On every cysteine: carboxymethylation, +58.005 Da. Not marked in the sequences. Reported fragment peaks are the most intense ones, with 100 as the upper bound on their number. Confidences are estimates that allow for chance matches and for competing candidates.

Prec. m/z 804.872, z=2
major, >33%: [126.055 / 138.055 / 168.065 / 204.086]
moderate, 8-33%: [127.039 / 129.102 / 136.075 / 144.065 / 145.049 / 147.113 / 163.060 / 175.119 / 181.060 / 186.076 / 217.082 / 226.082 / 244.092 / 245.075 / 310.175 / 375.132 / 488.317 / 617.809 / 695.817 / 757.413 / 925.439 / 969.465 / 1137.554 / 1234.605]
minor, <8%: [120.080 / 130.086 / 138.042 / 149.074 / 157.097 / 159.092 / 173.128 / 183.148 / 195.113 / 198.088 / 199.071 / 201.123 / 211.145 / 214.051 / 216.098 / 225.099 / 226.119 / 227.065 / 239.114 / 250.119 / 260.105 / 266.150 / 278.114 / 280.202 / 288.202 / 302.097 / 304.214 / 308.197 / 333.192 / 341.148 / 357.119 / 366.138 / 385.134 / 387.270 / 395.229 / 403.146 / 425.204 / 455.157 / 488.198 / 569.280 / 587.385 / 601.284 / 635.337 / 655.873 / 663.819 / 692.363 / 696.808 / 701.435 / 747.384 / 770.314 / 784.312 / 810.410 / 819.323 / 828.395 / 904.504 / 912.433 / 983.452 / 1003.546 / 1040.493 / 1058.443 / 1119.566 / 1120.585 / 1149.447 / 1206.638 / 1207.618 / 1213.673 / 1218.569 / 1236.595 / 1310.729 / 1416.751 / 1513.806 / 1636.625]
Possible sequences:
  QDMPPAGGYGPIDYK (almost certain, 99%)
Modifications: none
Chemical formula: C72H105N17O23S
Theoretical neutral mass: 1607.7290 Da
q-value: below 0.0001
From protein: NADH dehydrogenase [ubiquinone] 1 alpha subcomplex subunit 13 (NDUFA13, H9KW92)
Protein positions: 8-22
Taxon: Callithrix jacchus
Neutral mass: 1607.729 Da
Stretches of unproven order: Q1-D2, G8-Y9, P11-I12
Peak labels: b2 at 244.092 | y12²⁺ at 617.809 | y12 at 1234.605 | y2 at 310.175 | y11 at 1137.554 | Y immonium at 136.075 | b3 at 375.132 | y1-H2O at 129.102 | y1 at 147.113 | b2-H2O at 226.082 | y9 at 969.465 | b3-H2O at 357.119 | y6 at 692.363 | b2-NH3 at 227.065 | y3 at 425.204 | y10 at 1040.493 | y1-NH3 at 130.086 | a2 at 216.098 | int PAG at 226.119 | y11²⁺ at 569.280 | y5 at 635.337 | y8 at 912.433 | int GGY at 278.114 | b4-NH3 at 455.157 | int PPA at 266.150

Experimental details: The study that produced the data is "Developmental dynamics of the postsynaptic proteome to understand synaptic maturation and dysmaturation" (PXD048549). The study's record names Callithrix jacchus and Mus musculus. The study tracks how the protein composition of the postsynaptic density changes during brain development in mice (2 to 12 weeks) and common marmosets (0 to 24 months) using label-free proteomics of purified postsynaptic density fractions. This dataset holds a single marmoset brain run, so it supports no within-dataset comparison. Conditions of this sample: health: normal; time: adult; extract: postsynaptic density fraction. Proteins were digested with trypsin. Instrument: Q Exactive HF-X (fragmentation by HCD).